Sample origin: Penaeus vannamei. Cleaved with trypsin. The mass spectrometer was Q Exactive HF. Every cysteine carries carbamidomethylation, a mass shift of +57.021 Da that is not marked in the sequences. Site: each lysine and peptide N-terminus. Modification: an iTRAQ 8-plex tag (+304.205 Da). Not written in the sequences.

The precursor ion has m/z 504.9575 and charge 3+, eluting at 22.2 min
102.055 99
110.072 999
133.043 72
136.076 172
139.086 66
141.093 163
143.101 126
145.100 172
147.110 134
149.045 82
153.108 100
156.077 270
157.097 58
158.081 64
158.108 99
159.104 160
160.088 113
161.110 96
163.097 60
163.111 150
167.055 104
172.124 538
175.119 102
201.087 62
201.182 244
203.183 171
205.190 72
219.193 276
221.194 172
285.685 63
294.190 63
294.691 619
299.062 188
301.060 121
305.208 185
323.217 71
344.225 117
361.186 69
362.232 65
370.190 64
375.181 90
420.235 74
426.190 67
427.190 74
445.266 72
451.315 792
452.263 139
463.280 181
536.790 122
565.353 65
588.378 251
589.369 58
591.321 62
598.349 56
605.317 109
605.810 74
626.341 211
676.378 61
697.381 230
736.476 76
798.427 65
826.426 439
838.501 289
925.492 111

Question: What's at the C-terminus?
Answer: K = lysine.

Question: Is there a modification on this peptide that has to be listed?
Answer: No.

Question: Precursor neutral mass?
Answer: The m/z less the proton mass (1.00728), all multiplied by 3, is 1511.851 Da.

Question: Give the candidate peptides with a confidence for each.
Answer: GTYAEVHK
Confidence: confident

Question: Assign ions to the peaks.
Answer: y1 451.315 | y2 588.378 | y2++ 294.691 | y3++ 344.225 | b1 362.232 | b2 463.280 | b3 626.341 | b4 697.381 | b5 826.426 | b6 925.492 | b2-H2O 445.266 | a3 598.349 | a5 798.427 | int AE 201.087 | E immonium 102.055 | H immonium 110.072 | Y immonium 136.076

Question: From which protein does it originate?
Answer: Protein containing Polysaccharide lyase family 8, central (C7M84_023749, A0A3R7QLT7), residues 189 to 196 (not unique: other genes encoding it, 1).

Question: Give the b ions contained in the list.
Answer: b1, b2, b3, b4, b5 and b6.